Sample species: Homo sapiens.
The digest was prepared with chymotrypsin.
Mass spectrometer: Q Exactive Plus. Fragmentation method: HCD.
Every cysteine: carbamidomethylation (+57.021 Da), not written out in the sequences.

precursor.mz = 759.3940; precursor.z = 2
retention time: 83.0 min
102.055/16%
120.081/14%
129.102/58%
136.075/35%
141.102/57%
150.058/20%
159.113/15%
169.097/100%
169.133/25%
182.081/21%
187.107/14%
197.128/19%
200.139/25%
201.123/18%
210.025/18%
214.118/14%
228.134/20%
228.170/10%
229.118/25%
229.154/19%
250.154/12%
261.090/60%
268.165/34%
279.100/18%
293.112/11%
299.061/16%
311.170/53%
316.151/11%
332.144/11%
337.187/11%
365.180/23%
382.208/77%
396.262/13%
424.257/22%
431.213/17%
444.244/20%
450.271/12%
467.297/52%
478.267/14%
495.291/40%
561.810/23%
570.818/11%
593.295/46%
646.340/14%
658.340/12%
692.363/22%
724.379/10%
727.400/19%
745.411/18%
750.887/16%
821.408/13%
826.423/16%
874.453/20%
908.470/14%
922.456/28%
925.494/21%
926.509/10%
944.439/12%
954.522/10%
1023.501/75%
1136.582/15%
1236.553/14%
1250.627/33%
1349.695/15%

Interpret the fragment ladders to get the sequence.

Neutral precursor mass: 1516.773 Da, from m/z 759.3940 at charge 2+.

y series from the C-terminal end, starting value H2O + H+ (19.018):
y1 150.058: +131.040 = M
y2 279.100: +129.042 = E
y? 593.295: +314.195 = a stretch that the mass alone does not identify
y? 692.363: +99.068 = V
y? 821.408: +129.045 = E
y? 922.456: +101.048 = T
y? 1023.501: +101.045 = T
y? 1136.582: +113.081 = L/I
y? 1250.627: +114.045 = N
y? 1349.695: +99.068 = V
Mass difference, last y ion to MH+: 168.09 = tentatively A + P, order unknown

We read the b series from the N-terminus, starting from a proton (1.007):
b2 169.097: +168.090 = tentatively A + P, order unknown
b3 268.165: +99.068 = V
b4 382.208: +114.043 = N
b5 495.291: +113.083 = L/I
b? 826.423: +331.132 = a stretch that the mass alone does not identify
b? 925.494: +99.071 = V

Sequence with mass gaps: [gap 168.090]VNLTTEV[gap 314.195]EM. Read L as L or I.

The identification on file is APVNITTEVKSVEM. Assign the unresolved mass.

The gap of 168.090 is AP, calculated 168.090.
The gap of 314.195 is KSV, calculated 314.195.
Total: 1516.781 Da calculated, 1516.773 Da from the precursor.

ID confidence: high, 99%
Fragment matches:
ion	m/z
Imm-E	102.055
a2+	141.102
y1+	150.058
SV-CO internal	159.113
b2+	169.097
PV-CO internal	169.133
SV internal	187.107
PV internal	197.128
NI-CO internal	200.139
EV-CO internal	201.123
VN internal	214.118
NI internal	228.134
VK internal	228.170
EV internal	229.118
b3-H2O+	250.154
y2-H2O+	261.090
b3+	268.165
y2+	279.100
PVN internal	311.170
SVE internal	316.151
TTE internal	332.144
b4-NH3+	365.180
b4+	382.208
PVNI internal	424.257
TTEV internal	431.213
EVKS internal	444.244
a5+	467.297
b5-NH3+	478.267
b5+	495.291
b11-H2O++	561.810
b11++	570.818
y5+	593.295
y6+	692.363
parent-NH3++	750.887
y7+	821.408
b8+	826.423
b9-NH3+	908.470
y8+	922.456
b9+	925.494
y9+	1023.501
y10+	1136.582
y11+	1250.627
y12+	1349.695